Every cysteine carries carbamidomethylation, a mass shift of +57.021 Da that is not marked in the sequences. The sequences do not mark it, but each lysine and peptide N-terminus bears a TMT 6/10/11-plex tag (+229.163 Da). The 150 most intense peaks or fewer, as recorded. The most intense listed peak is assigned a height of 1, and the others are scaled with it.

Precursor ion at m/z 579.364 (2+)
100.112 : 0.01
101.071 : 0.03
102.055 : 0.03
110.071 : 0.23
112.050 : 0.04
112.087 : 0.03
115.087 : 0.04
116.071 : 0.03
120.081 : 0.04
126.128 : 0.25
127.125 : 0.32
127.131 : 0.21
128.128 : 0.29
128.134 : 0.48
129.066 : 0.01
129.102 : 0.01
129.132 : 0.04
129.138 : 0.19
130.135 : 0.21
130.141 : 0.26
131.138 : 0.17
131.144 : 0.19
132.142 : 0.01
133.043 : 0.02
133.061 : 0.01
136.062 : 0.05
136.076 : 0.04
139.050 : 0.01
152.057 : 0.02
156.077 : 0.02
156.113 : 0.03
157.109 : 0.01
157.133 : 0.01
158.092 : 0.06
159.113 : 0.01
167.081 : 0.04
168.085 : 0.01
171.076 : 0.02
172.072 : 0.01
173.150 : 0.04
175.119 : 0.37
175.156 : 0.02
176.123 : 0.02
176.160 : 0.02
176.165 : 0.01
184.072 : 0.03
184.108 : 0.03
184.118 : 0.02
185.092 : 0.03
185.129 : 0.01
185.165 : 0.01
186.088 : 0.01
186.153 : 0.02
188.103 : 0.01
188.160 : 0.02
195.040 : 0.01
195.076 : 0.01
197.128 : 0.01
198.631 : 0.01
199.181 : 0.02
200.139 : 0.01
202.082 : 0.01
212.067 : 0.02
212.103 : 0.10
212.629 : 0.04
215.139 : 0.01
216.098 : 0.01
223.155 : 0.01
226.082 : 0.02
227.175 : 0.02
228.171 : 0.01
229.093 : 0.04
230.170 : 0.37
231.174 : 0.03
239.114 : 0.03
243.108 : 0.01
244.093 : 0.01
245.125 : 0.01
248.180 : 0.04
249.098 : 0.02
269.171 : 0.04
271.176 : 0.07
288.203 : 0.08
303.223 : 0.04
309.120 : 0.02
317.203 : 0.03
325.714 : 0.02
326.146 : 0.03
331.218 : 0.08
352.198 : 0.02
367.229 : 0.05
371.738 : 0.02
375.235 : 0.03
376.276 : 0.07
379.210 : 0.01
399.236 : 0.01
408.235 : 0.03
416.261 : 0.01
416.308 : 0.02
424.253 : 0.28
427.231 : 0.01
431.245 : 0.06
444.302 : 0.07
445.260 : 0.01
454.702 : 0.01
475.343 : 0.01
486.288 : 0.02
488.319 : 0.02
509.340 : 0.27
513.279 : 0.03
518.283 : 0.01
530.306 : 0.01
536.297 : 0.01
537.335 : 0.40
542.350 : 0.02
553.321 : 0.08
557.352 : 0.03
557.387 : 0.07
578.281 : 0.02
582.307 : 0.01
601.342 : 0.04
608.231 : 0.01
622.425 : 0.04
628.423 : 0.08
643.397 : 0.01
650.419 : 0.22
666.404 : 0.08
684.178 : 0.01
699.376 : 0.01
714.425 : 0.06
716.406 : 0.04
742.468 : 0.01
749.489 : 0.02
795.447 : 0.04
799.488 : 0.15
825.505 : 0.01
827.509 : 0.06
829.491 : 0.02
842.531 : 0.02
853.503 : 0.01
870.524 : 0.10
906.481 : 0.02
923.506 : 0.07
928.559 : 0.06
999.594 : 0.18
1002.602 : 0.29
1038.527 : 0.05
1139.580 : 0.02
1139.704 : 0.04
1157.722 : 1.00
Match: TILANGALR (0.99)
Mods: only the fixed ones; Calculated mass: 1156.7131 Da; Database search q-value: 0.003; Protein's organism: Homo sapiens; Precursor neutral mass: 1156.713 Da; Order not fixed by the main ion series: none
Fragment assignments:
ion	m/z
imm R-NH3	112.087
tag reporter	126.128
tag reporter	127.125
tag reporter	127.131
tag reporter	128.128
tag reporter	128.134
tag reporter	129.132
tag reporter	129.138
tag reporter	130.135
tag reporter	130.141
tag reporter	131.138
tag reporter	131.144
tag reporter+i	132.142
y1-H2O	157.109
y1-NH3	158.092
y1	175.119
y1+i	176.123
whole tag	230.170
whole tag+i	231.174
int. ANG	243.108
y2-NH3	271.176
y2	288.203
a1	303.223
b1	331.218
y4-NH3	399.236
y4	416.261
a2	416.308
b2	444.302
y5-NH3	513.279
y5	530.306
b3	557.387
y6	601.342
b4	628.423
y7	714.425
b5	742.468
b6	799.488
y8	827.509
a7	842.531
b7-NH3	853.503
b7	870.524
p	1157.722

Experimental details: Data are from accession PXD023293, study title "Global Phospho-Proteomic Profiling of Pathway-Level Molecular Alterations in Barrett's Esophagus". Sample organism: Homo sapiens. Recorded for this sample: material: esophageal biopsy; multiplexed: Barrett's esophagus, paired adjacent normal and non-Barrett's control biopsies. The proteins had been digested by trypsin. What were the spectra measured on? Q Exactive HF-X. Fragments with a clear isotope pattern were recalculated as singly charged ions.